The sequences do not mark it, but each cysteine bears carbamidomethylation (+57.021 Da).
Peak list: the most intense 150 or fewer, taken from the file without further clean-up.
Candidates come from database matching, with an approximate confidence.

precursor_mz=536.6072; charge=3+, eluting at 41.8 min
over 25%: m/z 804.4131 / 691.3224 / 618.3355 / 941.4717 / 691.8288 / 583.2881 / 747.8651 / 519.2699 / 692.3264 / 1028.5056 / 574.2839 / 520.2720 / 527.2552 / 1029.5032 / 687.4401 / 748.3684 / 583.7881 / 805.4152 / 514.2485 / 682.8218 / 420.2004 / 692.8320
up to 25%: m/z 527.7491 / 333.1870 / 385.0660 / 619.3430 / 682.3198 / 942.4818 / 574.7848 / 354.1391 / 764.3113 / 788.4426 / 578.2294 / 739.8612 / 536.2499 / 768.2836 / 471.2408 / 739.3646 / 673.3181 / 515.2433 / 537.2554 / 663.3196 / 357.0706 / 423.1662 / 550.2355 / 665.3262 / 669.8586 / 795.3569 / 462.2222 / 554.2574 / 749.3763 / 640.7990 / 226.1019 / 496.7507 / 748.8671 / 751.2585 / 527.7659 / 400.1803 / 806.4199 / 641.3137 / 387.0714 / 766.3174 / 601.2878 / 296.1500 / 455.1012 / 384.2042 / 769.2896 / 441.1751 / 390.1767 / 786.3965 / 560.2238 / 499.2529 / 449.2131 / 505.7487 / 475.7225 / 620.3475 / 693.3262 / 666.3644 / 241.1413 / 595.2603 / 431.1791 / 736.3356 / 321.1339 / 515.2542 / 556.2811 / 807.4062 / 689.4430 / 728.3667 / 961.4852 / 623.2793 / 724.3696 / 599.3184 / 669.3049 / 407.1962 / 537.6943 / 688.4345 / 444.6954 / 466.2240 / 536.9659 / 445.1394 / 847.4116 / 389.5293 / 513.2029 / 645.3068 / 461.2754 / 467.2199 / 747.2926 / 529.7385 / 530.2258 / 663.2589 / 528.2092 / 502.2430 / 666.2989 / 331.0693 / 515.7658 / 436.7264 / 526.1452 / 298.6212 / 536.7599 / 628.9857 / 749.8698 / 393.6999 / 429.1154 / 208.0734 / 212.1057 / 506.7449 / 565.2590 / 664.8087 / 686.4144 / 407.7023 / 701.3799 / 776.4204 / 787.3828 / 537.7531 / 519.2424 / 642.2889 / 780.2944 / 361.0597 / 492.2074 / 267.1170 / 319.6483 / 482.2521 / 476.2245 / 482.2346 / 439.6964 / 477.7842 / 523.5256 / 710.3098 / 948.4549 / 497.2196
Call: ILTDHSHWVWSAR
Certainty: very strong, 99%
Modifications: none
Chemical formula: C74H106N22O19
Calculated mass: 1606.8005 Da
Precursor error: -0.4 ppm
Explained intensity: 43%
Bond coverage: 9 of 12
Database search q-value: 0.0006
Observed mass: 1606.800 Da
Stretches of unproven order: H7-W8, S11-R13
Labelled peaks:
* 333.1870 = y3
* 354.1391 = int. TDH
* 393.6999 = b7-H2O 2+
* 441.1751 = int. TDHS
* 471.2408 = y7 2+
* 502.2430 = y4-NH3
* 505.7487 = y8-H2O 2+
* 519.2699 = y4
* 574.2839 = y9-H2O 2+
* 574.7848 = y9-H2O 2+ M+1
* 583.2881 = y9 2+
* 583.7881 = y9 2+ M+1
* 618.3355 = y5
* 619.3430 = y5 M+1
* 620.3475 = y5 M+2
* 640.7990 = y10 2+
* 682.3198 = y11-H2O 2+
* 682.8218 = y11-H2O 2+ M+1
* 691.3224 = y11 2+
* 691.8288 = y11 2+ M+1
* 692.3264 = y11 2+ M+2
* 692.8320 = y11 2+ M+3
* 747.8651 = y12 2+
* 748.3684 = y12 2+ M+1
* 748.8671 = y12 2+ M+2
* 786.3965 = b7-H2O
* 787.3828 = y6-NH3
* 941.4717 = y7
* 942.4818 = y7 M+1
* 1028.5056 = y8
* 1029.5032 = y8 M+1

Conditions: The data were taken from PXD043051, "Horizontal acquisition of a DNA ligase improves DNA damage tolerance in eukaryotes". The sample originates from Adineta vaga. Sample conditions: material: whole animal soluble protein extract. Proteolysis was carried out with trypsin. MS instrument: timsTOF Pro.